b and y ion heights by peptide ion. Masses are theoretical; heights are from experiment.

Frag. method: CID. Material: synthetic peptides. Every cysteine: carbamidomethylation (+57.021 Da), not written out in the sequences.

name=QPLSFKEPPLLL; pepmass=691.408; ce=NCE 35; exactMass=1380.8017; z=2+
|m/z|RA|Annotation|
|:-:|:-:|:-:|
|1156.6976|999|y10|
|226.1186|220|b2|
|625.8608|220|b11 2+|
|578.8525|150|y10 2+|
|569.3188|80|b10 2+|
|927.4935|70|b8|
|455.3228|60|y4|
|1137.6302|40|b10|
|512.7767|30|b9 2+|
|245.1860|20|y2|

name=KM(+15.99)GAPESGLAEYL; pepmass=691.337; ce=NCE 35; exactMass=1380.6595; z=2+
|m/z|RA|Annotation|
|:-:|:-:|:-:|
|625.7897|999|b12 2+|
|1087.5088|609|b11|
|978.4778|430|y9|
|404.1962|380|b4|
|295.1652|270|y2|
|544.2581|240|b11 2+|
|958.4662|240|b10|
|887.4291|220|b9|
|630.2916|90|b6|
|495.2449|60|y4|
|752.3825|60|y7|
|717.3236|50|b7|
|479.7368|40|b10 2+|
|665.3505|40|y6|
|424.2078|30|y3|
|608.3290|30|y5|
|1106.5364|30|y11|
|276.1376|20|b2|
|774.3451|20|b8|
|444.2182|10|b9 2+|

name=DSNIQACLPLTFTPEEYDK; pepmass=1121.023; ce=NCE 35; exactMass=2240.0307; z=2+
|m/z|RA|Annotation|
|:-:|:-:|:-:|
|1339.6416|999|y11|
|881.3887|420|y7|
|780.3410|320|y6|
|902.4036|200|b8|
|1452.7257|190|y12|
|1612.7563|190|y13|
|1028.4572|160|y8|
|1461.7042|160|b13|
|1683.7935|160|y14|
|1360.6566|150|b12|
|1811.8521|80|y15|
|999.4564|70|b9|
|1129.5048|70|y9|
|629.2889|60|b6|
|430.1932|50|b4|
|842.4004|40|y14 2+|
|1112.5405|40|b10|
|1213.5881|40|b11|
|425.2031|30|y3|
|683.2883|30|y5|
|789.3196|30|b7|
|906.4296|30|y15 2+|
|962.9717|30|y16 2+|
|1019.9932|30|y17 2+|
|1242.5889|30|y10|
|554.2457|20|y4|
|558.2518|20|b5|
|670.3245|20|y11 2+|
|726.8665|20|y12 2+|
|806.8818|20|y13 2+|
|1063.5092|20|y18 2+|
|1816.8422|20|b16|
|1979.9055|10|b17|

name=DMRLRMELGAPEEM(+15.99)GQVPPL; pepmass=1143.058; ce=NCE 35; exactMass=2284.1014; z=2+
|m/z|RA|Annotation|
|:-:|:-:|:-:|
|1085.5446|999|y19 2+|
|1102.5496|210|b9|
|980.4579|105|b17 2+|
|930.9237|53|b16 2+|
|1399.6820|53|b12|

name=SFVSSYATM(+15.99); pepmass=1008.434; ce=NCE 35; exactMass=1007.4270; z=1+
|m/z|RA|Annotation|
|:-:|:-:|:-:|
|742.3406|999|b7|
|843.3883|780|b8|
|774.3339|640|y7|
|675.2654|593|y6|
|588.2334|390|y5|
|501.2014|359|y4|
|671.3035|343|b6|
|338.1380|187|y3|
|508.2402|94|b5|
|921.4022|94|y8|
|334.1761|31|b3|
|421.2082|31|b4|

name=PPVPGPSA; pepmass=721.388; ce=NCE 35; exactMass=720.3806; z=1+
|m/z|RA|Annotation|
|:-:|:-:|:-:|
|428.2140|999|y5|
|448.2554|160|b5|
|274.1397|150|y3|
|527.2824|80|y6|
|632.3402|80|b7|
|331.1612|40|y4|
|624.3351|40|y7|
|294.1812|30|b3|
|391.2340|20|b4|

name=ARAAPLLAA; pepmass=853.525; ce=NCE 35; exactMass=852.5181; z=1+
|m/z|RA|Annotation|
|:-:|:-:|:-:|
|782.4883|999|y8|
|764.4777|549|b8|
|484.3130|320|y5|
|693.4406|230|b7|
|580.3566|130|b6|
|370.2197|110|b4|
|555.3501|60|y6|
|299.1826|40|b3|
|626.3872|30|y7|
|274.1761|20|y3|
|387.2602|20|y4|

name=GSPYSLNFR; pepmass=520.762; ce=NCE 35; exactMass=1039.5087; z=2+
|m/z|RA|Annotation|
|:-:|:-:|:-:|
|448.7349|999|y7 2+|
|636.3464|60|y5|
|436.2303|30|y3|
|549.3143|30|y4|
|896.4625|30|y7|
|405.1768|20|b4|
|492.2089|20|b5|
|605.2930|20|b6|
|799.4097|20|y6|
|322.1874|10|y2|

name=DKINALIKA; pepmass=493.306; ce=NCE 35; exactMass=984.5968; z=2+
|m/z|RA|Annotation|
|:-:|:-:|:-:|
|768.4614|999|b7|
|435.7922|849|y8 2+|
|742.4822|799|y7|
|629.3981|549|y6|
|218.1499|280|y2|
|357.2133|220|b3|
|655.3774|210|b6|
|244.1292|150|b2|
|331.2340|120|y3|
|515.3552|100|y5|
|448.7818|90|b8 2+|
|444.3181|80|y4|
|542.2933|80|b5|
|471.2562|60|b4|
|896.5564|30|b8|
|271.6503|10|b5 2+|